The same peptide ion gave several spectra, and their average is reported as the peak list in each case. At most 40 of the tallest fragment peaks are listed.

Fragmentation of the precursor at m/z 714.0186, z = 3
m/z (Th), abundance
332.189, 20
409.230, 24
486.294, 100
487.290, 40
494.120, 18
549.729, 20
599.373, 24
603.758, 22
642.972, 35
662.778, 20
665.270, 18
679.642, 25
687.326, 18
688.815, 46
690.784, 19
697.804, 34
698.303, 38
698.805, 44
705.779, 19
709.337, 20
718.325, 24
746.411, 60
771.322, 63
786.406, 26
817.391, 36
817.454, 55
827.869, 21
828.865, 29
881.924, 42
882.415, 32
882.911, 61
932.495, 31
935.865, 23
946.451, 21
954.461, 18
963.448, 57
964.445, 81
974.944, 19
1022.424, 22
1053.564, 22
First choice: LTYEGKEDC(cam)LNAM(ox)IPTIR
Match confidence: 90%
PTMs: carbamidomethylation on C9 and oxidation on M13
Elemental formula: C91H150N24O31S2
Monoisotopic mass: 2139.0340 Da
Backbone bonds with an ion: 7 of 17
Peak annotations:
409.230 → y7^2
486.294 → y4
487.290 → y4 iso1
599.373 → y5
688.815 → b12-18^2
697.804 → b12^2
698.303 → b12^2 iso1
698.805 → b12^2 iso2
746.411 → y6
771.322 → b13^2
817.391 → y14^2
817.454 → y7
827.869 → b14^2
881.924 → y15^2
882.415 → y15^2 iso1
882.911 → y15^2 iso2
954.461 → y16-18^2
963.448 → y16^2
974.944 → b17-17^2

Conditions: Source organism: Zea mays. Fragmentation type: CID.